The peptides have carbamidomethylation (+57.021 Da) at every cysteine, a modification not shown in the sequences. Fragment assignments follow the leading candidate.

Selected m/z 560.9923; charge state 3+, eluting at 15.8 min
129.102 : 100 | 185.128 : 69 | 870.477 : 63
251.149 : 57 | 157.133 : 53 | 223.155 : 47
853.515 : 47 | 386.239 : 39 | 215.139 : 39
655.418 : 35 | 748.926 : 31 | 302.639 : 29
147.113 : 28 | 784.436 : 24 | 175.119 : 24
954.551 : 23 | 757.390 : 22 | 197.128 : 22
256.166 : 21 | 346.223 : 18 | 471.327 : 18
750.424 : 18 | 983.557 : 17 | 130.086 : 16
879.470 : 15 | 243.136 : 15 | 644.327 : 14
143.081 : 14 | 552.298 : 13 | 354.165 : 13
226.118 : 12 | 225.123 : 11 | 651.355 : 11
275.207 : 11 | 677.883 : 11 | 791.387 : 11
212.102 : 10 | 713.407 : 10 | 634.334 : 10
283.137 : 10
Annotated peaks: 129.10: y1-H2O, 130.09: y1-NH3, 147.11: y1, 157.13: a2, 185.13: b2, 256.17: b3, 275.21: y2, 471.33: y4, 655.42: y6, 677.88: y13^2, 713.41: y14^2, 748.93: y15^2, 784.44: y16^2, 853.52: y8, 954.55: y9
Candidates, best first:
- IAAASANKTPTPSPVKK (almost certain)
Modifications: none
Calculated monoisotopic mass: 1679.9570 Da
Explained intensity: 47%
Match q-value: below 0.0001
Organism: Echinococcus multilocularis
Precursor neutral mass: 1679.955 Da
Stretches of unproven order: S5-K8, P10-T11, P12-S13, P14-V15

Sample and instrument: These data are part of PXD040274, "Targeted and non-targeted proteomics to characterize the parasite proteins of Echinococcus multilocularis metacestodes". The sample originates from Echinococcus multilocularis. The digestion used trypsin. The technique used to fragment the peptides was HCD.